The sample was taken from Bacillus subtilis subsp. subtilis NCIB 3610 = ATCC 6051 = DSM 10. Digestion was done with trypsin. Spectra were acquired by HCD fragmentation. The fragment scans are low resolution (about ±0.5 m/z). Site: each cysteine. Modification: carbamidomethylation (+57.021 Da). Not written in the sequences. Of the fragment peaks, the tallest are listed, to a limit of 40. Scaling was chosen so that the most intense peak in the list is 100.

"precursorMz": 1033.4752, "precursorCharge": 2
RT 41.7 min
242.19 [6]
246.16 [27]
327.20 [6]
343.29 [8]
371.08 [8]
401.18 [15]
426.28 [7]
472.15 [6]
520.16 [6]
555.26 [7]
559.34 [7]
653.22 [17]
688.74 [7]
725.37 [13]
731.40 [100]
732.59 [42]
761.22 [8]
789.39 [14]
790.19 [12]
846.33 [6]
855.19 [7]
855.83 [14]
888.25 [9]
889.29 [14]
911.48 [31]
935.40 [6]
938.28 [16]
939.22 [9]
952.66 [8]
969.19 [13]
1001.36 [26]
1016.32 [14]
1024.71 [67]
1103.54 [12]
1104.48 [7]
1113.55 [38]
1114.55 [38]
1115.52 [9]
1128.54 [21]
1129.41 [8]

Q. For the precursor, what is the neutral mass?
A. The expression (m/z − 1.00728) × 2 evaluates to 2064.936 Da.

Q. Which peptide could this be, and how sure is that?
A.
- EDRHDAVDFYQMAIEAR: 99%

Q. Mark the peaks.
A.
  246.16 y(2)+
  401.18 b(3)+
  520.16 b(4)-H2O+
  559.34 y(5)+
  653.22 b(5)+
  688.74 b(11)++
  846.33 b(14)++
  911.48 y(15)++
  938.28 b(8)+
  939.22 b(8)+ M+1
  969.19 y(16)++
  1024.71 p-H2O++
  1128.54 y(9)+
  1129.41 y(9)+ M+1

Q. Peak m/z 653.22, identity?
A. The signal at m/z 653.22 is annotated b(5)+: the first 5 residues (EDRHD), charge 1+.

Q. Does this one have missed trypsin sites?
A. Cleavage was missed after R3, for a total of 1.